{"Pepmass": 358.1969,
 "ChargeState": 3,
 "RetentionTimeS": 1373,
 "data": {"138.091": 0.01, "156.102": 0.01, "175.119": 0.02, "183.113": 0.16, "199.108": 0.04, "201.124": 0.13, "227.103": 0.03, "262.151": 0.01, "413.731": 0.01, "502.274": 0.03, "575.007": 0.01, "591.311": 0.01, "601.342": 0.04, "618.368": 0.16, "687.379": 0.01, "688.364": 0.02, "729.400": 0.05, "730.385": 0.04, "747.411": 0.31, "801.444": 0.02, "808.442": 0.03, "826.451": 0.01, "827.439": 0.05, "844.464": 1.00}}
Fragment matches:
175.119 y(1)
262.151 y(2)
618.368 y(5)
747.411 y(6)
844.464 y(7)
502.274 y(4)-NH3
601.342 y(5)-NH3
729.400 y(6)-H2O
730.385 y(6)-NH3
826.451 y(7)-H2O
827.439 y(7)-NH3
413.731 y(7)-H2O++
201.124 a(2)
199.108 PE-CO internal
227.103 PE internal
First choice: EVPEVTRSR, almost certain, 99%
Formula: C44H77N15O16 | Monoisotopic mass: 1071.5673 Da | Mass error: +1.5 ppm | Backbone bonds with an ion: 5 of 8 | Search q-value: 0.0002 | Protein: Phosphoinositide 3-kinase adapter protein 1 (PIK3AP1, Q6ZUJ8) | Species: Homo sapiens | Observed mass: 1071.569 Da

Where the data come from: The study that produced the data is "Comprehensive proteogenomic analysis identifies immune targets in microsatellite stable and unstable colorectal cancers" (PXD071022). Species sampled: Homo sapiens. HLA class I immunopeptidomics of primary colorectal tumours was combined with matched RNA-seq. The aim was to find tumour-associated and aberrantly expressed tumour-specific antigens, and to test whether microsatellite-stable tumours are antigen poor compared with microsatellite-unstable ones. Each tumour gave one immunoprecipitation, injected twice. No enzymatic digestion preceded the measurement of these peptides. Measurements were performed with Orbitrap Ascend as the instrument.